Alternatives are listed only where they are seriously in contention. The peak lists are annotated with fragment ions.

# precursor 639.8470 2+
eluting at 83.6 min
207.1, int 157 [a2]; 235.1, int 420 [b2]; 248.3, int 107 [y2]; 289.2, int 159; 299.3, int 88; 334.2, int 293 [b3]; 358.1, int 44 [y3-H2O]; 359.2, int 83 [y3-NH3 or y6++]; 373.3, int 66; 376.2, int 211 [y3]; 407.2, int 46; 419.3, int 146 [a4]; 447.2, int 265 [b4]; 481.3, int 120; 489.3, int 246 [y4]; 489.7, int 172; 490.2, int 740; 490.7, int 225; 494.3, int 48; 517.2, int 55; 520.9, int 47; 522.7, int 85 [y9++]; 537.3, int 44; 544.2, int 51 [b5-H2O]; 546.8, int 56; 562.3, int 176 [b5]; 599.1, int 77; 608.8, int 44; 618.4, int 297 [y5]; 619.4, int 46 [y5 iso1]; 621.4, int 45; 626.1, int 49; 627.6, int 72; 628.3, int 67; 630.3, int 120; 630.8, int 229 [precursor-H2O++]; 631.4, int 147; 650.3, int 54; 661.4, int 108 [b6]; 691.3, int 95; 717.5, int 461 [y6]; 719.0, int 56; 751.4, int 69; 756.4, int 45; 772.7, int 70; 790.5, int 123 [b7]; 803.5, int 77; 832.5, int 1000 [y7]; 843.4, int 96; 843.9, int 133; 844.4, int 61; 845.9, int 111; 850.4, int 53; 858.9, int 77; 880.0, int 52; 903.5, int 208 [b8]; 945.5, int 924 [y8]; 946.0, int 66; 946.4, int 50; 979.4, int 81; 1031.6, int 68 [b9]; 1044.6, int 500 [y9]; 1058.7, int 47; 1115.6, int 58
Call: YAVLDVEIQTK (confidence 99%)
PTMs: none | Chemical formula: C58H95N13O19 | Monoisotopic mass: 1277.6867 Da | Explained intensity: 62% | Cleavages seen: 8 of 10 | Observed mass: 1277.679 Da | Order not shown by the fragments: Y1-A2, T10-K11

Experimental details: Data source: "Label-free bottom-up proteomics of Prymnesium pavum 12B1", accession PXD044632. Sampled organism(s): Prymnesium parvum. Sample details: strain: 12B1; material: lyophilized cell pellet; extract: tryptic peptides (urea/SDS lysate). Digestion of the proteins employed trypsin. The peptide ions were fragmented by CID; the mass spectrometer was Orbitrap Fusion. Fragments were measured at unit resolution, so match them within 0.5 m/z.